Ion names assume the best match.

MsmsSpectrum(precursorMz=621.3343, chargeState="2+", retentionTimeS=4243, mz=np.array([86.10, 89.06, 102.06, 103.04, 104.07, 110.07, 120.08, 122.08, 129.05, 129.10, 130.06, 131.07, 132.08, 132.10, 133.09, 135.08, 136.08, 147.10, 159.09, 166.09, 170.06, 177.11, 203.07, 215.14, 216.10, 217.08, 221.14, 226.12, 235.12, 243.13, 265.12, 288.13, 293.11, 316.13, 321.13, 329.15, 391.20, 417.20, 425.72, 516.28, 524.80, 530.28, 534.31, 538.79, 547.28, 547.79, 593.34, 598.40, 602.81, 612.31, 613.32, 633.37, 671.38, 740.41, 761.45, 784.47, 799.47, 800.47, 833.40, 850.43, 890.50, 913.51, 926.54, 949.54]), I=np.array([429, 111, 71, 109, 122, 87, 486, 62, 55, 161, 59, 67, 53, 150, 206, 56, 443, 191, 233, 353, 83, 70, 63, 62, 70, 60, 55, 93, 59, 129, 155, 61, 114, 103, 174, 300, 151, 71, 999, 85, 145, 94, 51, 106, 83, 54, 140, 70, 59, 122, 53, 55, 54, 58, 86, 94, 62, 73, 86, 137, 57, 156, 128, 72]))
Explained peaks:
166.09 y1
329.15 y2
926.54 y7
316.13 b2
671.38 b5
784.47 b6
913.51 b7
538.79 b8++
530.28 b8-NH3++
288.13 a2
86.10 L/I immonium
102.06 E immonium
120.08 F immonium
136.08 Y immonium
159.09 W immonium
Interpretation: WEKKVIEYF
Confidence in the match: 99%
Modifications: none
Precursor error: +3.9 ppm
Species: Homo sapiens
Measured neutral mass: 1240.654 Da

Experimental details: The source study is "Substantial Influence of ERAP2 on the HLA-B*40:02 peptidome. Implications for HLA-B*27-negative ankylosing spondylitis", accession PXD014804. Taxonomy: Homo sapiens. Sample conditions: strain: HMy2.C1R transfected with HLA-B*40:02; material: B lymphoblastoid cells; extract: HLA class I-bound peptides (W6/32 immunoaffinity, acid elution). Peptides analyzed as is, no protease digest. MS2 spectra: HCD, acquired on Q Exactive.